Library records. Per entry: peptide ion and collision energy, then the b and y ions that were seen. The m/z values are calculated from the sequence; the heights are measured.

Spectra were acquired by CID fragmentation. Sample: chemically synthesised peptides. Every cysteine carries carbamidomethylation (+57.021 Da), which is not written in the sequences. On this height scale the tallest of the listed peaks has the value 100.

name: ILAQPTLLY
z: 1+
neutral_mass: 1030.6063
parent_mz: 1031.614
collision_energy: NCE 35
mass: [295.17, 298.21, 408.25, 426.27, 509.30, 523.32, 606.35, 624.37, 734.41, 737.46, 805.45, 850.54, 918.53]
int: [1, 1, 2, 4, 1, 1, 76, 19, 10, 66, 9, 100, 1]
label: ["y2", "b3", "y3", "b4", "y4", "b5", "y5", "b6", "y6", "b7", "y7", "b8", "y8"]

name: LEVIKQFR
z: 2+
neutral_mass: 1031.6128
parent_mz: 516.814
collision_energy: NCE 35
mass: [175.12, 243.13, 289.67, 292.19, 322.19, 342.20, 346.22, 356.22, 395.75, 450.25, 455.29, 460.27, 578.34, 583.38, 691.42, 711.44, 790.49, 858.51, 919.54]
int: [3, 48, 6, 1, 11, 31, 5, 1, 100, 40, 7, 30, 69, 1, 61, 5, 47, 2, 2]
label: ["y1", "b2", "y4++", "b5++", "y2", "b3", "y5++", "b6++", "y6++", "y3", "b4", "y7++", "y4", "b5", "y5", "b6", "y6", "b7", "y7"]

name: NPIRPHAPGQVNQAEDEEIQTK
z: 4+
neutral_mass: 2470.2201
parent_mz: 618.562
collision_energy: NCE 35
mass: [212.10, 239.14, 241.15, 245.16, 248.16, 295.17, 309.68, 314.18, 325.19, 358.20, 374.20, 376.22, 393.72, 427.90, 431.71, 442.25, 470.76, 481.29, 489.30, 496.23, 531.75, 575.62, 578.34, 584.32, 595.78, 631.97, 641.34, 652.80, 661.65, 664.32, 699.34, 702.34, 705.37, 715.40, 716.35, 740.89, 742.03, 747.39, 754.05, 766.37, 786.40, 786.44, 862.42, 862.93, 878.92, 883.49, 940.51, 947.45, 991.46, 991.97, 1062.49, 1112.54, 1190.55]
int: [1, 1, 1, 4, 7, 1, 1, 1, 1, 7, 3, 16, 6, 14, 7, 1, 100, 1, 29, 10, 24, 32, 3, 32, 9, 1, 29, 5, 45, 1, 13, 1, 71, 1, 1, 49, 48, 13, 1, 1, 3, 3, 48, 48, 1, 1, 1, 1, 50, 50, 12, 1, 1]
label: ["b2", "b6+++", "b4++", "y4++", "y2", "b8+++", "y5++", "b9+++", "b3", "b6++", "y6++", "y3", "b7++", "b12+++", "y7++", "b8++", "b9++", "b4", "y4", "y8++", "y9++", "b16+++", "b5", "b11++", "y10++", "y17+++", "b12++", "y11++", "b18+++", "y18+++", "b19+++", "y12++", "b13++", "b6", "y19+++", "b14++", "b20+++", "y6", "y20+++", "y13++", "y21+++", "b7", "y7", "b16++", "y16++", "b8", "b9", "y17++", "y8", "b18++", "y9", "b20++", "y10"]

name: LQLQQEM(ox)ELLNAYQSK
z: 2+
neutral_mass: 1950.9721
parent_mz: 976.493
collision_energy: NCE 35
mass: [355.23, 362.20, 483.29, 525.27, 533.28, 596.30, 611.35, 710.35, 735.35, 740.39, 799.38, 823.43, 855.92, 887.43, 919.95, 936.51, 1016.47, 1065.56, 1129.56, 1212.59, 1242.64, 1341.64, 1356.68, 1427.72, 1469.69, 1590.78, 1597.75, 1710.84, 1718.84, 1805.87]
int: [7, 21, 6, 55, 2, 33, 5, 100, 2, 7, 11, 56, 50, 5, 4, 32, 8, 12, 28, 25, 38, 24, 13, 33, 23, 12, 12, 5, 6, 2]
label: ["b3", "y3", "b4", "y4", "y9++", "y5", "b5", "y6", "y12++", "b6", "y13++", "y7", "y14++", "b7", "y15++", "y8", "b8", "y9", "b9", "y10", "b10", "y11", "b11", "b12", "y12", "b13", "y13", "y14", "b14", "b15"]

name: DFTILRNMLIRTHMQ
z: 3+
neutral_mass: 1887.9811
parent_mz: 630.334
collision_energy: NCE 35
mass: [208.09, 263.10, 278.12, 364.15, 393.21, 415.18, 430.73, 449.75, 477.23, 496.26, 515.27, 516.22, 552.80, 572.29, 590.32, 650.34, 672.32, 687.39, 706.88, 737.91, 746.42, 763.43, 785.41, 806.44, 813.95, 860.46, 871.96, 887.48, 898.49, 991.50, 1029.53, 1104.59, 1143.58, 1217.67, 1373.77, 1412.76, 1474.82]
int: [1, 3, 8, 2, 1, 1, 1, 2, 1, 2, 1, 2, 3, 2, 1, 4, 6, 6, 13, 4, 3, 16, 14, 100, 48, 3, 91, 1, 4, 3, 1, 1, 1, 1, 1, 1, 1]
label: ["y3++", "b2", "y2", "b3", "y6++", "y3", "b7++", "y7++", "b4", "b8++", "y8++", "y4", "b9++", "y9++", "b5", "y10++", "y5", "b11++", "y11++", "b12++", "b6", "y12++", "y6", "b13++", "y13++", "b7", "b14++", "y14++", "y7", "b8", "y8", "b9", "y9", "b10", "b11", "y11", "b12"]

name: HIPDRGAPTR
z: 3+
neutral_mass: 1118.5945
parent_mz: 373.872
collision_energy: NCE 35
mass: [126.08, 174.61, 175.12, 187.11, 232.12, 251.14, 251.15, 276.17, 310.17, 329.19, 338.68, 348.20, 374.20, 386.71, 422.72, 435.23, 444.26, 463.23, 473.25, 491.78, 501.28, 619.33, 676.35, 747.39]
int: [1, 1, 5, 1, 1, 33, 33, 1, 1, 18, 2, 2, 1, 2, 1, 100, 1, 7, 3, 20, 2, 1, 1, 1]
label: ["b2++", "b3++", "y1", "y3++", "b4++", "y5++", "b2", "y2", "b5++", "y6++", "b6++", "b3", "b7++", "y7++", "b8++", "y8++", "y4", "b4", "b9++", "y9++", "y5", "b5", "b6", "b7"]

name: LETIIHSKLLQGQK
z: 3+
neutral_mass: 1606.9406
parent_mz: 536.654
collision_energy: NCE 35
mass: [166.60, 243.13, 275.17, 287.17, 332.19, 344.18, 354.21, 397.72, 407.76, 451.28, 457.27, 460.25, 461.77, 518.31, 519.81, 570.35, 573.34, 574.86, 576.35, 632.89, 667.40, 683.41, 686.42, 707.41, 747.94, 794.44, 814.51, 901.55, 922.54, 1035.62, 1038.61, 1148.70]
int: [1, 11, 1, 1, 2, 3, 1, 1, 1, 4, 2, 6, 2, 11, 8, 1, 3, 1, 7, 11, 2, 100, 3, 2, 16, 1, 1, 1, 1, 1, 1, 1]
label: ["y3++", "b2", "y2", "y5++", "y3", "b3", "b6++", "b7++", "y7++", "y8++", "b4", "y4", "b8++", "b9++", "y9++", "b5", "y5", "b10++", "y10++", "y11++", "b12++", "y12++", "y6", "b6", "y13++", "b7", "y7", "y8", "b8", "b9", "y9", "b10"]

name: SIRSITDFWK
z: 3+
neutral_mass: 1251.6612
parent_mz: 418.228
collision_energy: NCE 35
mass: [147.11, 167.10, 179.12, 201.12, 222.63, 240.63, 279.17, 298.15, 329.70, 333.19, 348.67, 357.22, 387.21, 405.21, 444.26, 448.73, 460.75, 480.26, 526.78, 553.79, 557.34, 583.32, 595.29, 658.39, 696.34, 773.42, 896.45, 920.48]
int: [2, 1, 1, 21, 3, 3, 29, 21, 46, 12, 88, 6, 23, 3, 7, 1, 6, 44, 89, 2, 61, 8, 100, 9, 85, 2, 1, 1]
label: ["y1", "y2++", "b3++", "b2", "b4++", "y3++", "b5++", "y4++", "b6++", "y2", "y5++", "b3", "b7++", "y6++", "b4", "y7++", "b8++", "y3", "y8++", "b9++", "b5", "y9++", "y4", "b6", "y5", "b7", "y7", "b8"]

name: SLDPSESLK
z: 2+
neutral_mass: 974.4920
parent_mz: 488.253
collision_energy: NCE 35
mass: [147.11, 201.12, 260.20, 282.16, 316.15, 330.68, 347.23, 388.20, 413.20, 444.74, 476.27, 500.24, 563.30, 629.28, 660.36, 716.31, 775.38, 829.39, 888.47]
int: [1, 28, 2, 1, 31, 1, 1, 11, 1, 1, 1, 1, 1, 1, 52, 1, 100, 1, 1]
label: ["y1", "b2", "y2", "y5++", "b3", "y6++", "y3", "y7++", "b4", "y8++", "y4", "b5", "y5", "b6", "y6", "b7", "y7", "b8", "y8"]

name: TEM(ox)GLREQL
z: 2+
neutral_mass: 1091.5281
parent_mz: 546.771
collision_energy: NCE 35
mass: [231.10, 260.16, 352.67, 358.21, 378.13, 389.20, 417.19, 431.73, 435.15, 481.22, 496.25, 658.39, 704.34, 715.41, 833.38, 862.45, 961.44, 991.49]
int: [29, 5, 2, 3, 9, 6, 7, 75, 4, 100, 7, 8, 28, 46, 18, 71, 6, 1]
label: ["b2", "y2", "b6++", "y6++", "b3", "y3", "b7++", "y7++", "b4", "b8++", "y8++", "y5", "b6", "y6", "b7", "y7", "b8", "y8"]